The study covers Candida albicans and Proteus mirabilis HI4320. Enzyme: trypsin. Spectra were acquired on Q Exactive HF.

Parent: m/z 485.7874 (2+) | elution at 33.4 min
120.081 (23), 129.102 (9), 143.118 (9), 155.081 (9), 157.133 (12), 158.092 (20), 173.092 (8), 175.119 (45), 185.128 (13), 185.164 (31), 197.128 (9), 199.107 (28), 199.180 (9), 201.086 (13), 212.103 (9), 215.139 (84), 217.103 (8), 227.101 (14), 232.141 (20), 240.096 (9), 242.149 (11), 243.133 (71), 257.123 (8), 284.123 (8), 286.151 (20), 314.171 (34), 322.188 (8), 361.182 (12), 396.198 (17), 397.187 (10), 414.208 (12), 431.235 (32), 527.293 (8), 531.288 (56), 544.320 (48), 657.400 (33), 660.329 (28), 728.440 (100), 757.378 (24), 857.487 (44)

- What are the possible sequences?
  IEALIQQR
Certainty: almost certain

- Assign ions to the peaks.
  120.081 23 ?
129.102 9 ?
143.118 9 ?
155.081 9 ?
157.133 12 internal AL-CO
158.092 20 y1-NH3
173.092 8 internal EA-CO
175.119 45 y1
185.128 13 internal AL
185.164 31 ?
197.128 9 ?
199.107 28 ?
199.180 9 ?
201.086 13 internal EA
212.103 9 ?
215.139 84 a2
217.103 8 ?
227.101 14 ?
232.141 20 ?
240.096 9 ?
242.149 11 internal IQ
243.133 71 b2
257.123 8 internal QQ
284.123 8 ?
286.151 20 y2-NH3
314.171 34 b3
322.188 8 ?
361.182 12 ?
396.198 17 ?
397.187 10 ?
414.208 12 y3-NH3
431.235 32 y3
527.293 8 y4-NH3
531.288 56 ?
544.320 48 y4
657.400 33 y5
660.329 28 ?
728.440 100 y6
757.378 24 ?
857.487 44 y7
Probable second peptide in the scan: LVPEGIEGR (2+), giving y2 232.14, y3 361.18, y5 531.29, y6 660.33, y7 757.38